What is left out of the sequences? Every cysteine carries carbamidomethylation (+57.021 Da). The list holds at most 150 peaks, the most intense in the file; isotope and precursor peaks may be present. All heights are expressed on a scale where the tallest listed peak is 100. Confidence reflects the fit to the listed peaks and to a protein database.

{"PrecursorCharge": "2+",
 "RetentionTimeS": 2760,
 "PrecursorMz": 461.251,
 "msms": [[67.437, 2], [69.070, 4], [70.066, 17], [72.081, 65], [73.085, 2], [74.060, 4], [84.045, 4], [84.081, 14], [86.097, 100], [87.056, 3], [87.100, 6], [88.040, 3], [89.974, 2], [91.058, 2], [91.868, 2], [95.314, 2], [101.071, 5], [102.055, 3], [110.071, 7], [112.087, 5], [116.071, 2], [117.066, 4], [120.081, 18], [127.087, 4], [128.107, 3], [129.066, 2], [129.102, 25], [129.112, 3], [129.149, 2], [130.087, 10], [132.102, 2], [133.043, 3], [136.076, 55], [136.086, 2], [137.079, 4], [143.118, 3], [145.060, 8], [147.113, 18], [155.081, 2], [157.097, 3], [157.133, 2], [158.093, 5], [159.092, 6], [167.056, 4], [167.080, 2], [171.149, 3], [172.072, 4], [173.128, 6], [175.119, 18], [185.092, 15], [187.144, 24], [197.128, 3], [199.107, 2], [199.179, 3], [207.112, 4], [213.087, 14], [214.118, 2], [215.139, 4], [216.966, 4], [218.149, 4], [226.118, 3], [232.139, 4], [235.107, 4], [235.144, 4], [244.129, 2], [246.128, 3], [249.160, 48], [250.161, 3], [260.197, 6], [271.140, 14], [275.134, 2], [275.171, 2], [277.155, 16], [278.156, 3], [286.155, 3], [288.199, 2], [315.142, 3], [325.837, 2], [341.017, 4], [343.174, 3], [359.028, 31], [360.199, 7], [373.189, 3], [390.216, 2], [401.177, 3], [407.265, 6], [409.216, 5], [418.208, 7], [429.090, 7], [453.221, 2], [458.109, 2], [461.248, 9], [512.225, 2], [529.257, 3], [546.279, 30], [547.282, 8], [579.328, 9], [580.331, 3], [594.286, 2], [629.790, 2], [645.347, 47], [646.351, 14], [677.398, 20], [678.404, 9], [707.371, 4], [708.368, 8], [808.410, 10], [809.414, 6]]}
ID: IYVWQGR
Posterior probability: 0.99
Formula: C44H64N12O10
Bond coverage: 6 of 6
Protein: Villin-like protein (VILL, O15195)
Position in protein: 293-299
Protein's organism: Homo sapiens
Neutral mass: 920.487 Da
Order taken from the database: none
Marked peaks: 72.081 immonium V, 73.085 immonium V isotope, 84.045 immonium Q-NH3, 86.097 immonium L/I, 87.100 immonium L/I isotope, 101.071 immonium Q, 112.087 immonium R-NH3, 129.112 immonium R, 136.076 immonium Y, 137.079 immonium Y isotope, 158.093 y1-NH3, 159.092 immonium W, 175.119 y1, 232.139 y2, 249.160 a2, 250.161 a2 isotope, 277.155 b2, 278.156 b2 isotope, 286.155 internal-VW, 343.174 y3-NH3, 360.199 y3, 461.248 prec++, 529.257 y4-NH3, 546.279 y4, 547.282 y4 isotope, 645.347 y5, 646.351 y5 isotope, 808.410 y6, 809.414 y6 isotope

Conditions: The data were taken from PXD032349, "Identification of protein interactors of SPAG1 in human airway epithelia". Sample species: Homo sapiens. Digestion: trypsin. Data were collected with HCD fragmentation on Q Exactive HF.